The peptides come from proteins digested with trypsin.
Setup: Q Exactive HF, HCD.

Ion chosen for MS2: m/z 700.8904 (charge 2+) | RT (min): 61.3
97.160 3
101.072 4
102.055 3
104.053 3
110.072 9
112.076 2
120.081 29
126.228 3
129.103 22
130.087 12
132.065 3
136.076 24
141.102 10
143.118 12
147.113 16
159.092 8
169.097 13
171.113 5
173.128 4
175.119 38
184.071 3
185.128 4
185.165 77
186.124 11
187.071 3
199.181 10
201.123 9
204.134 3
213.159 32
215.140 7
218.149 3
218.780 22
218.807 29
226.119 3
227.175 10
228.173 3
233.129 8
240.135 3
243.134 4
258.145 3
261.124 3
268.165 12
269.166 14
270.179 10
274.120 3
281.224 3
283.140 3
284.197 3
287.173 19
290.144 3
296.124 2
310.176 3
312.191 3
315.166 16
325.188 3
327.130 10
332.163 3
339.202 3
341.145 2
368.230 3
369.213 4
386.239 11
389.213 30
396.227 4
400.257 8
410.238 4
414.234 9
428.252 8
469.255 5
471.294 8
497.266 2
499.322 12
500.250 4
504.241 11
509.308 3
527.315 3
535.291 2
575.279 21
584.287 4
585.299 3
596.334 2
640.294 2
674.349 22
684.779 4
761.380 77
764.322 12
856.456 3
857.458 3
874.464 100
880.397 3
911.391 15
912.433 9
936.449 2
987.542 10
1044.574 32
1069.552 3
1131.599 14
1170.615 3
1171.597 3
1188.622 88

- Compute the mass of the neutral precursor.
  The m/z less the proton mass (1.00728), all multiplied by 2, is 1399.766 Da.

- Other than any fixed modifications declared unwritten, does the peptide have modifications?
  No.

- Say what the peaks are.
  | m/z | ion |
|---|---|
| 175.119 | y1 |
| 290.144 | y2 |
| 389.213 | y3 |
| 504.241 | y4 |
| 575.279 | y5 |
| 674.349 | y6 |
| 761.380 | y7 |
| 874.464 | y8 |
| 987.542 | y9 |
| 1044.574 | y10 |
| 1131.599 | y11 |
| 1188.622 | y12 |
| 213.159 | b2 |
| 270.179 | b3 |
| 414.234 | b5 |
| 527.315 | b6 |
| 856.456 | y8-H2O |
| 1170.615 | y12-H2O |
| 1171.597 | y12-NH3 |
| 339.202 | b4-H2O |
| 396.227 | b5-H2O |
| 509.308 | b6-H2O |
| 185.165 | a2 |
| 386.239 | a5 |
| 499.322 | a6 |
| 143.118 | internal-GI-CO |
| 171.113 | internal-GI |
| 173.128 | internal-LS-CO |
| 187.071 | internal-AD |
| 199.181 | internal-IL-CO |
| 201.123 | internal-LS |
| 227.175 | internal-IL |
| 240.135 | internal-SGI-H2O |
| 258.145 | internal-SGI |
| 284.197 | internal-GIL |
| 315.166 | internal-GSGI |
| 857.458 | y8-H2O isotope |

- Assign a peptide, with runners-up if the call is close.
  - LVGSGILSVADVDR (0.99)

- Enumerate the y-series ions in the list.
  y1, y2, y3, y4, y5, y6, y7, y8, y9, y10, y11 and y12.

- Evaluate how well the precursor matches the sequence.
  The computed m/z is 700.8908; the error is therefore -0.6 ppm.

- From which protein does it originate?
  Beta hydroxy acid dehydrogenase 2 (Had2, Q5U1B0), residues 206 to 219.